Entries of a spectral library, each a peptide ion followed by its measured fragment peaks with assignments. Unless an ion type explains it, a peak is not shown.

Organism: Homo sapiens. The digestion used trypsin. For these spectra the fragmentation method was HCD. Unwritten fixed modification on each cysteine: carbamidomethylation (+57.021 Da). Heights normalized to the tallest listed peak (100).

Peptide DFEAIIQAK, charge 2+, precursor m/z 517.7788
235.107 / 100 [a_2] | 86.097 / 84 [Imm-L/I] | 120.081 / 37 [Imm-F] | 263.102 / 25 [b_2] | 643.412 / 18 [y_6] | 459.292 / 16 [y_4] | 772.456 / 15 [y_7] | 129.102 / 15 [y_1-H2O] | 199.180 / 12 [int II-CO] | 346.208 / 11 [y_3] |
147.112 / 11 [y_1] | 218.149 / 11 [y_2] | 572.375 / 10 [y_5] | 84.081 / 10 [Imm-K-NH3] | 392.143 / 8 [b_3] | 329.179 / 8 [y_3-NH3] | 102.055 / 7 [Imm-E] | 242.150 / 6 [int IQ] | 328.197 / 6 [y_3-H2O] | 88.040 / 6 [a_1] |
463.180 / 6 [b_4] | 84.045 / 6 [Imm-E-H2O] | 201.122 / 6 [y_2-NH3] | 130.086 / 6 [y_1-NH3] | 101.071 / 5 [Imm-Q] | 201.087 / 5 [int EA] | 245.093 / 4 [b_2-H2O] | 314.169 / 4 [int EAI] | 227.175 / 4 [int II] | 185.128 / 3 [int AI] |
754.447 / 3 [y_7-H2O] | 277.118 / 3 [int FE] | 157.133 / 3 [int AI-CO] | 355.233 / 2 [int IIQ]
Est. probability: 0.99